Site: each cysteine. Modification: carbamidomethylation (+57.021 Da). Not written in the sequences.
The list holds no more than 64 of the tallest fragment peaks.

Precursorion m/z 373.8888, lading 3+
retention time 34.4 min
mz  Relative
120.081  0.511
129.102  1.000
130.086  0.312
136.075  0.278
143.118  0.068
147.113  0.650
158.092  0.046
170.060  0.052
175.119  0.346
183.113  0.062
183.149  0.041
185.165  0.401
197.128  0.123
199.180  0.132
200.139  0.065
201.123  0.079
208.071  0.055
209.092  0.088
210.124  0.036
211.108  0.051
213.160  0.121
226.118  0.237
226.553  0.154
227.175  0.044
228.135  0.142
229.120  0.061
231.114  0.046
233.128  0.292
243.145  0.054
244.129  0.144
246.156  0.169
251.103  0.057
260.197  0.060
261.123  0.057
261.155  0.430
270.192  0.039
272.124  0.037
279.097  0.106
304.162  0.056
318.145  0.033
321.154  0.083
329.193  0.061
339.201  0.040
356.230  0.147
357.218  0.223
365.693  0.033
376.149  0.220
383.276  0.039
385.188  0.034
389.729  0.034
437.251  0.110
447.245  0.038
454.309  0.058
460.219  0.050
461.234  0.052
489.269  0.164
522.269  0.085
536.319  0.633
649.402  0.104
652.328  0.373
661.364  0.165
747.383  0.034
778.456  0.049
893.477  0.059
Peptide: ILDYNRVVK, 90%
Molecular formula: C51H86N14O14
Theoretical neutral mass: 1118.6448 Da
Matched intensity: 27%
Bonds covered: 3 of 8
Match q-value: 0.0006
From protein: DUF1015 domain-containing protein (Ferpe_0324, H9UAC2)
Location: 251-259
Precursor neutral mass: 1118.645 Da
Residues the ladder does not order: Y4-V8
Identified fragments: 147.113 is y1, 778.456 is y6, 389.729 is y6++, 893.477 is y7, 447.245 is y7++, 227.175 is b2, 129.102 is y1-H2O, 130.086 is y1-NH3, 199.180 is a2, 136.075 is Imm-Y

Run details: This sample is of Fervidobacterium pennivorans DSM 9078 origin. Recorded for this sample: strain: DSM 9078; genome: CP003260. The enzyme used for digestion was trypsin. The data come from Orbitrap Exploris 480.